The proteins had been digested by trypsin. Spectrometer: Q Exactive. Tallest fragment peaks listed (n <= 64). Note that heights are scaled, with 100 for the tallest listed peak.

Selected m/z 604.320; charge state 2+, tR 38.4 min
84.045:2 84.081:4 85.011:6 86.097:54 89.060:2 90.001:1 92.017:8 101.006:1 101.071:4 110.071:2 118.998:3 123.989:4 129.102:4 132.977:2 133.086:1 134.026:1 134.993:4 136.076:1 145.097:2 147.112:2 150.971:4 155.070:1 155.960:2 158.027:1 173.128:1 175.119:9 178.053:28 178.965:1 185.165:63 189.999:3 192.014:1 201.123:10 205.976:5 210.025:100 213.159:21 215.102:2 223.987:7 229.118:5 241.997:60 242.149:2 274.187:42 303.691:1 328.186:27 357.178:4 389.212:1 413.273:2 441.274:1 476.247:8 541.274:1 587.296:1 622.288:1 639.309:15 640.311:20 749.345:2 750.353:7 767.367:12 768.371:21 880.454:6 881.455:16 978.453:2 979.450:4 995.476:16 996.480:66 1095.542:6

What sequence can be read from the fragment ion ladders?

The neutral mass is 1206.625 Da for the 2+ precursor at m/z 604.320.

The y ladder begins at 19.018 (water plus a proton) and is read from the C-terminus:
y1 175.119: +156.101 = R
y2 274.187: +99.068 = V
y3 389.212: +115.025 = D
y4 476.247: +87.035 = S
y5 639.309: +163.062 = Y
y6 767.367: +128.058 = Q
y7 880.454: +113.087 = L/I
y8 995.476: +115.022 = D
MH+ exceeds the last y ion by 212.16, corresponding to a gap, perhaps L/I + V

The b ions, taken from the N-terminus, build up from a proton (1.007):
b2 213.159: +212.152 = a gap, perhaps L/I + V
b3 328.186: +115.027 = D
b4 441.274: +113.088 = L/I

Sequence with mass gaps: <212.152>DLQYSDVR. L is written for L/I.

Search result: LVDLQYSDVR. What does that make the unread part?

212.152 = LV (calculated 212.152)
The whole peptide comes to 1206.624 Da, against 1206.625 measured.

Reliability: 99%
Annotation: 84.045 (Q-NH3 immonium), 86.097 (L/I immonium), 101.071 (Q immonium), 136.076 (Y immonium), 175.119 (y1+), 185.165 (a2+), 201.123 (DL-CO internal), 213.159 (b2+), 215.102 (VD internal), 229.118 (DL internal), 242.149 (LQ internal), 274.187 (y2+), 328.186 (b3+), 357.178 (DLQ internal), 389.212 (y3+), 413.273 (a4+), 441.274 (b4+), 476.247 (y4+), 622.288 (y5-NH3+), 639.309 (y5+), 767.367 (y6+), 880.454 (y7+), 978.453 (y8-NH3+), 995.476 (y8+)